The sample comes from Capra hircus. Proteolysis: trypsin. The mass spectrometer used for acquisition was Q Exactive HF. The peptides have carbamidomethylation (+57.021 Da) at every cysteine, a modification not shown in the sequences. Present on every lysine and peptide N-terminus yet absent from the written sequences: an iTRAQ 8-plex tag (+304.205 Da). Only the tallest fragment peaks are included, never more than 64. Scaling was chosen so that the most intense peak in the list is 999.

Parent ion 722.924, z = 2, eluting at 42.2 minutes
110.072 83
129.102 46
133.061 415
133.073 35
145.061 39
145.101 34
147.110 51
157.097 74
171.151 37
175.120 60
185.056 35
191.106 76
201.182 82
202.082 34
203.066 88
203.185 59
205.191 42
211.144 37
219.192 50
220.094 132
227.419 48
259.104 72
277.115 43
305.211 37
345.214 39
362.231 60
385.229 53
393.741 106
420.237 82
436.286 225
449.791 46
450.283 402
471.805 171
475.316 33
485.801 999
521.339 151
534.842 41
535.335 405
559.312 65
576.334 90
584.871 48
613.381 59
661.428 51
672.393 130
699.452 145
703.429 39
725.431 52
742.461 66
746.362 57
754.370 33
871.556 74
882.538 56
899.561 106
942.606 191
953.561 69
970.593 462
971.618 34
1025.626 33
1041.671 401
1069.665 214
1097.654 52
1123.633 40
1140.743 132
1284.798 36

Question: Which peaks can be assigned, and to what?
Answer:
- int VG-28, 129.102
- y1, 133.061
- int GS, 145.061
- int VG, 157.097
- y2-18, 202.082
- y2-17, 203.066
- int LP, 211.144
- y2, 220.094
- y3-18, 259.104
- y3, 277.115
- whole tag, 305.211
- b1, 420.237
- b5^2, 450.283
- b6^2, 485.801
- b7^2, 535.335
- b2-17, 559.312
- b2, 576.334
- b8^2, 584.871
- b9^2, 613.381
- a3, 661.428
- b3-17, 672.393
- b5-17, 882.538
- b5, 899.561
- a6, 942.606
- b6-17, 953.561
- b6, 970.593
- a7, 1041.671
- b7, 1069.665

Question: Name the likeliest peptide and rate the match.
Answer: DRLPLAVVGSN, probability 99%

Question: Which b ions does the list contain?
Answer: b1, b2, b5, b6, b7, b8 and b9.